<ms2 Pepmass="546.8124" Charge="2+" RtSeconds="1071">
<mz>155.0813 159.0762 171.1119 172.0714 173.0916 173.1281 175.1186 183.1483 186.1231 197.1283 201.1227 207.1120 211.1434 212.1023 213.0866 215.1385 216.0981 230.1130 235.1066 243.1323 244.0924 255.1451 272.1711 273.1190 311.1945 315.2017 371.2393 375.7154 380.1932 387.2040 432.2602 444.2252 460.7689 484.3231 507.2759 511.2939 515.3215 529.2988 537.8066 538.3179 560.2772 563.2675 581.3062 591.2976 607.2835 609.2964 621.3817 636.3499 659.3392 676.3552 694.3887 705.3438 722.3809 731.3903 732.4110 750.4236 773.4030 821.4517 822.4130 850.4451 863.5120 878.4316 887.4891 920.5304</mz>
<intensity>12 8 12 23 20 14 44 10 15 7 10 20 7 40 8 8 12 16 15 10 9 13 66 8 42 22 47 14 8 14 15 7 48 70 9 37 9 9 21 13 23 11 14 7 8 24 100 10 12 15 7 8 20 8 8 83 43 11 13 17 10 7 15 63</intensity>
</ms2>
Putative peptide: ATGLEHIVPR (near certain, 99%)
Formula: C48H81N15O14
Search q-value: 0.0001
Protein: Xyloglucan galactosyltransferase KATAMARI1 homolog (LOC104234059, A0A1U7X133)
Measured neutral mass: 1091.610 Da
Annotated peaks: 155.0813 is b2-H2O | 159.0762 is int. TG | 171.1119 is int. GL | 173.0916 is b2 | 175.1186 is y1 | 197.1283 is int. VP | 212.1023 is b3-H2O | 215.1385 is int. LE-CO | 230.1130 is b3 | 243.1323 is int. LE | 255.1451 is y2-NH3 | 272.1711 is y2 | 311.1945 is y5++ | 371.2393 is y3 | 375.7154 is y6++ | 380.1932 is int. LEH | 432.2602 is y7++ | 460.7689 is y8++ | 484.3231 is y4 | 511.2939 is y9++ | 537.8066 is precursor-H2O++ | 581.3062 is a6 | 609.2964 is b6 | 621.3817 is y5 | 694.3887 is a7 | 722.3809 is b7 | 732.4110 is y6-H2O | 750.4236 is y6 | 821.4517 is b8 | 863.5120 is y7 | 920.5304 is y8

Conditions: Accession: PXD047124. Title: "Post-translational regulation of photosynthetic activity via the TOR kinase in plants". Organism: Nicotiana benthamiana. The peptides result from digestion with trypsin. Instrument and fragmentation method: Q Exactive, HCD.